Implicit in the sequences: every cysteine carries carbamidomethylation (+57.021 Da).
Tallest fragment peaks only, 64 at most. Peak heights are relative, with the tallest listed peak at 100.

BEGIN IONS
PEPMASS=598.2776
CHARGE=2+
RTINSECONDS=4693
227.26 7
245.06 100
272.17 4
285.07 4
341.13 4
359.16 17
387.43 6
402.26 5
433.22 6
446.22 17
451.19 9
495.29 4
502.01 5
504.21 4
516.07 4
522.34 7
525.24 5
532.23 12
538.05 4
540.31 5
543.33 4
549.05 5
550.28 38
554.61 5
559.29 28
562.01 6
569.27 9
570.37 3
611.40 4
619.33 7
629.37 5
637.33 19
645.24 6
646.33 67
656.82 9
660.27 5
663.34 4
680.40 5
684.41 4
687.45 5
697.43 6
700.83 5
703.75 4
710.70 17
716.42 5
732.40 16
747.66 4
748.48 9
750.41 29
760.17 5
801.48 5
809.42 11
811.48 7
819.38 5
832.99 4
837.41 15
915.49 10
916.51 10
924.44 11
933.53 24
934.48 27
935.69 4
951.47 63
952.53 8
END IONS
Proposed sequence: TAVDYSLSNPE - 99%
PTMs: none
Theoretical neutral mass: 1194.5404 Da
Share of listed intensity explained: 69%
Backbone bonds with an ion: 7 of 10
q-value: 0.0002
Protein's organism: Schizosaccharomyces pombe
Order not fixed by the main ion series: T1-V3, P10-E11
Ion assignments: {"245.06": "y2+", "646.33": "y6+", "951.47": "b9+", "550.28": "b5+", "750.41": "b7+", "559.29": "y5+", "934.48": "b9-NH3+", "933.53": "b9-H2O+", "637.33": "b6+", "446.22": "y4+", "359.16": "y3+", "732.40": "b7-H2O+", "837.41": "b8+", "532.23": "b5-H2O+", "924.44": "y8+", "809.42": "y7+", "952.53": "b9+ iso1", "619.33": "b6-H2O+", "629.37": "y6-NH3+", "819.38": "b8-H2O+", "272.17": "b3+", "341.13": "y3-H2O+"}

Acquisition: The specimen is from Schizosaccharomyces pombe OY26. The sample: strain: oy26; material: whole cell lysate; extract: in-gel digest with GluC. The peptides come from proteins digested with Glu-C. Recorded with CID fragmentation (instrument: LTQ Orbitrap Elite). Fragment tolerance: 0.5 m/z.